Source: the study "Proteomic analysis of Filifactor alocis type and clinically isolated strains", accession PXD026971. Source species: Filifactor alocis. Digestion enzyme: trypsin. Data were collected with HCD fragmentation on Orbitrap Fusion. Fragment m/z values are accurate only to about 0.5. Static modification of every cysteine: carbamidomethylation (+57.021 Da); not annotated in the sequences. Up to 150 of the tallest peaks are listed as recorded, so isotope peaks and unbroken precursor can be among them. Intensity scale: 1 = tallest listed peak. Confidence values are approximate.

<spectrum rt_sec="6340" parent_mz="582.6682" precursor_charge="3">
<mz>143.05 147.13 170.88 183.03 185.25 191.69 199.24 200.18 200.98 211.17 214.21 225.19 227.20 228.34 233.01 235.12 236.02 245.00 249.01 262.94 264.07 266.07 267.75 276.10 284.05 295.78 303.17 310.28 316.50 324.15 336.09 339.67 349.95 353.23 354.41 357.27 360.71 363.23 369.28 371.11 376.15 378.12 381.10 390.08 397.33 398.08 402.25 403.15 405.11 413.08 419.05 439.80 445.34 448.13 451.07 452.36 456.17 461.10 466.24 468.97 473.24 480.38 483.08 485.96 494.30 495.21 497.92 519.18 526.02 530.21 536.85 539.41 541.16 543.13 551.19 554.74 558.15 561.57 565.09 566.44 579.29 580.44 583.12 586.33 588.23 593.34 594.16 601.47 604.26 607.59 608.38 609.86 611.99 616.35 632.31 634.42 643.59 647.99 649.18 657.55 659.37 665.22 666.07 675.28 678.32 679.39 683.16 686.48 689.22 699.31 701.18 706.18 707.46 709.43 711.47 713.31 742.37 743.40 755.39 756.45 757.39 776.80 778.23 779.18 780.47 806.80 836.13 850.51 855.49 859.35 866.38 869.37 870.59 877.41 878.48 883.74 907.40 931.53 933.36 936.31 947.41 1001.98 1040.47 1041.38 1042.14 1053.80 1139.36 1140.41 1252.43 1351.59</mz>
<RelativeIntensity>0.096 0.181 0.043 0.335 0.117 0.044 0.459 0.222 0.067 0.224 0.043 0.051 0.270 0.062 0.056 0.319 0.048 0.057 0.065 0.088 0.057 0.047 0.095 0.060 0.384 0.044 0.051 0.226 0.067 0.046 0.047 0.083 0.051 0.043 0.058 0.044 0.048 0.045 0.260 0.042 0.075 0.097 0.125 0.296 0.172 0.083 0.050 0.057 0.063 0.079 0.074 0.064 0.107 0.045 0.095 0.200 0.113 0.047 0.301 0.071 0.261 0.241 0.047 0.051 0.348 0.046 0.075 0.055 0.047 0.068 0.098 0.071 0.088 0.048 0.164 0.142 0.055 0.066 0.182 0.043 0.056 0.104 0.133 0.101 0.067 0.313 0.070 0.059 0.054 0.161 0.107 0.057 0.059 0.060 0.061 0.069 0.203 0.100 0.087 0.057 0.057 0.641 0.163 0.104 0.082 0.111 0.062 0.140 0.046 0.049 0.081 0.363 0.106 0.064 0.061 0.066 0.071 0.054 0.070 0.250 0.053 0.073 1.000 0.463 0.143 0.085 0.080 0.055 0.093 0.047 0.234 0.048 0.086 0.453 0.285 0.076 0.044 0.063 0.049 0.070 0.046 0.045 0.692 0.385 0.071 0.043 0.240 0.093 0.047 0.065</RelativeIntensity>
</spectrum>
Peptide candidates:
#1 ILGIPLVYVLN[+0.9840]CSGVK 0.65
Neutral mass: 1744.983 Da
Peaks accounted for:
| m/z | ion |
|---|---|
| 147.13 | y1 |
| 199.24 | a2 or b4^2+ |
| 227.20 | b2 |
| 284.05 | b3 |
| 303.17 | y3 |
| 390.08 | y4 |
| 397.33 | b4 |
| 494.30 | b5 |
| 495.21 | b5 isotope |
| 541.16 | b10^2+ |
| 665.22 | y6 |
| 666.07 | y6 isotope |
| 675.28 | y12^2+ |
| 706.18 | b7 |
| 778.23 | y7 |
| 779.18 | y7 isotope |
| 869.37 | b8 |
| 877.41 | y8 |
| 878.48 | y8 isotope |
| 1040.47 | y9 |
| 1041.38 | y9 isotope |
| 1139.36 | y10 |
| 1140.41 | y10 isotope |
| 1252.43 | y11 |